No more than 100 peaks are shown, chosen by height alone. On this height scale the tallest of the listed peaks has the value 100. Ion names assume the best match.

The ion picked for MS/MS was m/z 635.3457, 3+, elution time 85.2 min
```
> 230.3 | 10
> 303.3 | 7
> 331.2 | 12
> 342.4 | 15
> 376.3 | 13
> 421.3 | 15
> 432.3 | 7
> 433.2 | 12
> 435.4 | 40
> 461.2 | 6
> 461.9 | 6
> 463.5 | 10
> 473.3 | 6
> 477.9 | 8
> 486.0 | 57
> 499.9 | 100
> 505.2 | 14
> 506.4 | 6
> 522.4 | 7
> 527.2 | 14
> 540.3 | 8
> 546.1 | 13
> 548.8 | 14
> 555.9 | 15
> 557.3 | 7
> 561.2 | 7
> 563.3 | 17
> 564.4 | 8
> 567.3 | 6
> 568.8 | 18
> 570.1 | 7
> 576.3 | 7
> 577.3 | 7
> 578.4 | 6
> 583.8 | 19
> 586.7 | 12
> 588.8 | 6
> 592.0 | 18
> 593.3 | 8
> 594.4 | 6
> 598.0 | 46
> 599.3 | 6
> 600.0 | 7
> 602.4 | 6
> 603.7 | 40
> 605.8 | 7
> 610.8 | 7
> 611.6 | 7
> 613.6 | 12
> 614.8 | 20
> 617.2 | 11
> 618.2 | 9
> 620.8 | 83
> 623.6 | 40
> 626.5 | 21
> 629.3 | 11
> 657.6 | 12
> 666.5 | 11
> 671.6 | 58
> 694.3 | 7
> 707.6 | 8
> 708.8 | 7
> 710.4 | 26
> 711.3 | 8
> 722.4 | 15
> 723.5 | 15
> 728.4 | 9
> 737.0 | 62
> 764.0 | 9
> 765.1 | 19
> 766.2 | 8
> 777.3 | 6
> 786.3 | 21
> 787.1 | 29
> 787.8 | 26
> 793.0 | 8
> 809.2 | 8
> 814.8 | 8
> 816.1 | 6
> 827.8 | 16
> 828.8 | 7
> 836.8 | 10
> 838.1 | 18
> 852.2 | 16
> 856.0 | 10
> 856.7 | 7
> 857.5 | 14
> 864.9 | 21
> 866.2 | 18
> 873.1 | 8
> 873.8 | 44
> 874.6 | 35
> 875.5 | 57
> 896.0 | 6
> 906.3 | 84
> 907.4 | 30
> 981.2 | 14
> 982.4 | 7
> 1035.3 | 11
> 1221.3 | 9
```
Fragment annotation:
| m/z | ion |
|---|---|
| 303.3 | a1+ |
| 331.2 | b1+ |
| 342.4 | b4++ |
| 432.3 | y4+ |
| 435.4 | b6++ |
| 499.9 | b7++ |
| 527.2 | b3+ |
| 563.3 | y5+ |
| 564.4 | y5+ isotope |
| 598.0 | b9++ |
| 611.6 | y11++ |
| 666.5 | b4-NH3+ |
| 671.6 | b10++ |
| 710.4 | y6+ |
| 711.3 | y6+ isotope |
| 722.4 | b5-H2O+ |
| 737.0 | b11++ |
| 786.3 | b12++ |
| 787.8 | y14++ |
| 809.2 | y7+ |
| 906.3 | y8+ |
| 907.4 | y8+ isotope |
Ranked matches: {"(tmt)-TPVRGEEPVFMVTGR": 0.99}
Modifications: a TMT 6/10/11-plex tag on the N-terminus | Elemental formula: C81[13C]4H139N22[15N]O24S | Calculated monoisotopic mass: 1903.0189 Da | Precursor mass error: -1.9 ppm | Share of listed intensity explained: 36% | Bonds covered: 10 of 14 | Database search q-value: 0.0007 | From protein: RNA-binding protein MEX3A (MEX3A, A1L020) | Location: 168-182 | Taxon: Homo sapiens | Observed mass: 1903.015 Da | Residues whose order the peaks leave open: P2-V3, G5-E6, T13-R15

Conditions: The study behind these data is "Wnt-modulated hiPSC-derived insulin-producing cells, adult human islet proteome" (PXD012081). Sample organism: Homo sapiens. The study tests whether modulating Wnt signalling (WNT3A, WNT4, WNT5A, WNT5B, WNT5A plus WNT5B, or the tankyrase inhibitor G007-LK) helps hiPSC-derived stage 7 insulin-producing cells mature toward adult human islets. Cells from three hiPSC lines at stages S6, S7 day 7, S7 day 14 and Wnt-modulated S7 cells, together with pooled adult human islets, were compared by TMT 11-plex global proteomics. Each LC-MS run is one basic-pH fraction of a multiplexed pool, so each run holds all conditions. The sample: run type: fraction series; material: hiPSC-derived pancreatic endocrine cells and adult pancreatic islets (mixed in TMT pool); extract: basic pH reversed-phase peptide fraction. Digestion: trypsin. Run on Orbitrap Fusion, fragmented with CID. Fragment masses are of low resolution, good to about 0.5 m/z.